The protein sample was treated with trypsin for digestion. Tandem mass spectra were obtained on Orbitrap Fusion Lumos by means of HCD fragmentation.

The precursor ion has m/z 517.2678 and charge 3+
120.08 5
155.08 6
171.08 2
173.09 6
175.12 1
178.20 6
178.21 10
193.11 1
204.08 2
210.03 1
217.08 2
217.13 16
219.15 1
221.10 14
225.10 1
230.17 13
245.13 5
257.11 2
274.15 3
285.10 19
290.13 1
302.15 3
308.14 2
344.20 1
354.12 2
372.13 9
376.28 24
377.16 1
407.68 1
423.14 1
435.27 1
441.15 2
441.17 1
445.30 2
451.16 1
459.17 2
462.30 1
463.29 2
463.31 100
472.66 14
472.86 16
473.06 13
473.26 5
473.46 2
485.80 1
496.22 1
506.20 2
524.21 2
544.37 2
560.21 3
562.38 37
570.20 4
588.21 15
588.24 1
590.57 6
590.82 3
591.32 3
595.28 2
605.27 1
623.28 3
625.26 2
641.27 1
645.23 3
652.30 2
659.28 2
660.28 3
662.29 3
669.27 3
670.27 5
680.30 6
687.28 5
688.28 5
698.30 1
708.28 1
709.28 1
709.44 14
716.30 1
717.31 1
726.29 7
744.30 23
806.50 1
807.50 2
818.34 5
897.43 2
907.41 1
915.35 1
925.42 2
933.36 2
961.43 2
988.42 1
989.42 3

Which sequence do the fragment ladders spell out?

Charge 3+ and m/z 517.2678 put the neutral mass of the precursor at 1548.782 Da.

y ladder (C-terminus first), start = water + proton (19.018):
y1 376.28: +357.26 = K(+229.16)
y2 463.31: +87.03 = S
y3 562.38: +99.07 = V
y4 709.44: +147.06 = F
y5 806.50: +97.06 = P
Spacing between the final y ion and MH+: 743.29 = a stretch of undetermined residues

b series, reading in from the N-terminus, initial value a proton (1.007):
b2 285.10: +284.09 = maybe H + M(+15.99); order not shown
b3 372.13: +87.03 = S
b4 459.17: +87.04 = S
b5 588.21: +129.04 = E
b6 687.28: +99.07 = V
b7 744.30: +57.02 = G
b9 988.42: +244.12 = maybe F + P, or L/I + M; order not shown
Delta (MH+ - H2O - last b): 543.36 = a stretch of undetermined residues

Putting the steps together: [284.09 Da]SSEVGPFVSK(+229.16). This is not a full sequence.

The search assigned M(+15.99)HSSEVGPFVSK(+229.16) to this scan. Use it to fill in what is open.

284.09: M(+15.99)H, 284.094 by calculation
The peptide's calculated mass is 1548.781 Da.

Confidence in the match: 0.95
Annotated peaks:
463.31: y2
562.38: y3
376.28: y1
744.30: b7
285.10: b2
217.13: internal PF-CO
588.21: b5
709.44: y4
221.10: b2-CH4SO
230.17: intact tag
372.13: b3
726.29: b7-H2O
155.08: internal GP
680.30: b7-CH4SO
245.13: internal PF
687.28: b6
120.08: imm. F
570.20: b5-H2O
669.27: b6-H2O
560.21: a5
302.15: internal GPF
623.28: b6-CH4SO
308.14: b3-CH4SO
659.28: a6
445.30: y2-H2O
524.21: b5-CH4SO
257.11: a2
459.17: b4
441.15: b4-H2O
544.37: y3-H2O
354.12: b3-H2O
217.08: internal SE
806.50: y5
441.17: internal HSSE
988.42: b9
225.10: internal HS
716.30: a7
344.20: internal PFV